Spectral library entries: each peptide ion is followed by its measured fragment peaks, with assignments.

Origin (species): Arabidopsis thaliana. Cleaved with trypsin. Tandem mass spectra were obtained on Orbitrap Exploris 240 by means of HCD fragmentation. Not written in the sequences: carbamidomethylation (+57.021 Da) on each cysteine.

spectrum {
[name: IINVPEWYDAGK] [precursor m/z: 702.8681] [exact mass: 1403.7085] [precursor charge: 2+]
110.072, Intensität 17
120.081, Intensität 86
129.103, Intensität 50 y1-H2O
130.086, Intensität 15 y1-NH3
136.076, Intensität 39 immonium Y
143.118, Intensität 11
147.113, Intensität 26 y1
159.092, Intensität 10 immonium W
169.098, Intensität 10
175.119, Intensität 17
183.150, Intensität 12
186.124, Intensität 30 y2-H2O
197.130, Intensität 11 int(VP)
199.181, Intensität 66 a2
201.124, Intensität 21
205.098, Intensität 11
210.026, Intensität 10
214.119, Intensität 10 int(NV)
215.140, Intensität 11
217.135, Intensität 11
226.573, Intensität 11
226.605, Intensität 11
227.103, Intensität 11 int(PE)
227.176, Intensität 42 b2
228.136, Intensität 14 int(IN)
245.130, Intensität 10
275.173, Intensität 11 y3
296.125, Intensität 13
341.220, Intensität 73 b3
553.261, Intensität 11 y5
691.278, Intensität 11 int(PEWYD)
737.397, Intensität 10
739.345, Intensität 15 y6
849.430, Intensität 11
850.469, Intensität 11
851.484, Intensität 12
948.490, Intensität 11
965.437, Intensität 100 y8
1064.509, Intensität 10 y9
1178.551, Intensität 21 y10
}
Reliability: high, 99%

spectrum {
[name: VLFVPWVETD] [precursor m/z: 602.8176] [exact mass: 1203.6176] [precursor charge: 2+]
120.081, Intensität 66 immonium F
125.071, Intensität 7
130.066, Intensität 19
134.045, Intensität 53 y1
136.076, Intensität 11
159.092, Intensität 36 immonium W
175.120, Intensität 10
185.093, Intensität 7
185.165, Intensität 70 a2
187.087, Intensität 7
201.124, Intensität 7 int(VE-CO)
203.103, Intensität 6 int(ET-CO)
213.088, Intensität 14 int(ET-H2O)
213.161, Intensität 91 b2
217.082, Intensität 14 y2-H2O
219.151, Intensität 22 int(FV-CO)
226.583, Intensität 30
229.119, Intensität 9 int(VE)
231.098, Intensität 6 int(ET)
235.093, Intensität 85 y2
247.146, Intensität 7 int(FV)
256.146, Intensität 26 int(PW-CO)
261.161, Intensität 9 int(LF)
284.140, Intensität 100 int(PW)
315.207, Intensität 18
328.118, Intensität 7
346.126, Intensität 13 y3-H2O
360.230, Intensität 57 b3
383.209, Intensität 55 int(VPW)
431.304, Intensität 7 a4
445.194, Intensität 8 y4-H2O
459.299, Intensität 10 b4
482.281, Intensität 7 int(VPWV)
512.249, Intensität 42 int(PWVE)
559.357, Intensität 11
613.305, Intensität 8 int(PWVET)
722.421, Intensität 8
728.333, Intensität 18 y6-H2O
742.431, Intensität 10 b6
746.339, Intensität 19 y6
}
Reliability: high, 99%